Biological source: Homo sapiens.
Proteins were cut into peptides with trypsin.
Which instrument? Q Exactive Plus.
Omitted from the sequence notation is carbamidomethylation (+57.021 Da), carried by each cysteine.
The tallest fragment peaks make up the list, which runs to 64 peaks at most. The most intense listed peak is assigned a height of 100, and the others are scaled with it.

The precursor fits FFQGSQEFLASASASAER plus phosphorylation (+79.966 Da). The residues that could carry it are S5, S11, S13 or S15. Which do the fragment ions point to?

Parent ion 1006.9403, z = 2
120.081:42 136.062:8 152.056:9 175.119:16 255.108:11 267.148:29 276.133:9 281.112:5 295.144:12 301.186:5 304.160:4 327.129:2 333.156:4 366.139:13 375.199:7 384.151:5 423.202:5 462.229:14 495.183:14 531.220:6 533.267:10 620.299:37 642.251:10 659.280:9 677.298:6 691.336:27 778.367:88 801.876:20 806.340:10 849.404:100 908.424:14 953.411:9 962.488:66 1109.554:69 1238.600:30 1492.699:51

The peptide is FFQGS[Phospho]QEFLASASASAER; the site is S5. Supporting ion data: y_8 at 778.367, y_9 at 849.404 and y_11 at 1109.554. Fit: S5, not S11. On the basis of y_8 at 778.367, y_9 at 849.404 and y_11 at 1109.554, the site that fits is S5, not S13. Judged by y_8 at 778.367, y_9 at 849.404 and y_11 at 1109.554, the fit is to S5 and not to S15.

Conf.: high, 99%
Matched peaks:
y_1 +R	175.119
y_2 +E	304.160
y_3 +A	375.199
y_4 +S	462.229
y_5 +A	533.267
y_6 +S	620.299
y_7 +A	691.336
y_8 +S	778.367
y_9 +A	849.404
y_10 +L	962.488
y_11 +F	1109.554
y_12 +E	1238.600
b_2 +FF	295.144
b_3 +Q	423.202
y_15-H3PO4	1492.699
b_6-H3PO4	677.298
b_7-H3PO4	806.340
b_8-H3PO4	953.411
a_2	267.148
int FQ	276.133
int FQG	333.156
imm(F)	120.081